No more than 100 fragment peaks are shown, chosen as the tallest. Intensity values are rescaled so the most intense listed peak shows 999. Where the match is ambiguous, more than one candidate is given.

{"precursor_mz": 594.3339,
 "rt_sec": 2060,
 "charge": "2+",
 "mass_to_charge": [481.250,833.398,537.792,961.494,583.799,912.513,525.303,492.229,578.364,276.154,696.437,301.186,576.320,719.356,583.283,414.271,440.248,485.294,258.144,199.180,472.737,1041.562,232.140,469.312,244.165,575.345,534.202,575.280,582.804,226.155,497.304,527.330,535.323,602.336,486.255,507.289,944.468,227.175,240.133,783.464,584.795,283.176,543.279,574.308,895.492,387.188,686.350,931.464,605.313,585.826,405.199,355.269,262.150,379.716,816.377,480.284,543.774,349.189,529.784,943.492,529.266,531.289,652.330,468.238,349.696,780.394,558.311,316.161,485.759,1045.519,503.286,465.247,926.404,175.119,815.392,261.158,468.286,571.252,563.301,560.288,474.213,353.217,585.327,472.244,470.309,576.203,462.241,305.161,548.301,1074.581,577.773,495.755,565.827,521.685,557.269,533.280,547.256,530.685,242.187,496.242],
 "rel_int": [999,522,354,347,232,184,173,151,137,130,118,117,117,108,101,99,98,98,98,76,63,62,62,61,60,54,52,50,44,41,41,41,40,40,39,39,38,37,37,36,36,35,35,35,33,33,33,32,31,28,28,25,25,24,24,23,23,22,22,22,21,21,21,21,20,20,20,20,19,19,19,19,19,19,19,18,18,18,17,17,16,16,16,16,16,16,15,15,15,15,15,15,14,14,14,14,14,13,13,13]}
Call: ILKNNISEEK (prob. 99%)
PTMs: none
Molecular formula: C51H90N14O18
Precursor mass error: -2.1 ppm
Share of listed intensity explained: 58%
Assignments:
y8 2+: 481.250
y7: 833.398
y9 2+: 537.792
y8: 961.494
b8: 912.513
y4: 492.229
y2: 276.154
b6: 696.437
y6: 719.356
y2-H2O: 258.144
a2: 199.180
y8-NH3 2+: 472.737
b9: 1041.562
b4: 469.312
y8-NH3: 944.468
b2: 227.175
b7: 783.464
b5-H2O 2+: 283.176
b8-NH3: 895.492
y3-H2O: 387.188
y5: 605.313
precursor-NH3 2+: 585.826
y3: 405.199
b3: 355.269
y7-NH3: 816.377
y7-H2O: 815.392
y4-H2O: 474.213
precursor-H2O 2+: 585.327
y8-H2O 2+: 472.244
y9: 1074.581
LK internal: 242.187

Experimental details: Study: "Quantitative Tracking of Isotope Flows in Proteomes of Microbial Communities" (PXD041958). Experimental condition: organism: acid mine drainage microbial community; material: biofilm; time: time point 0; setting: laboratory bioreactor, 40 °C, aerobic. The peptides come from proteins digested with trypsin. Acquired on LTQ Orbitrap Velos with CID.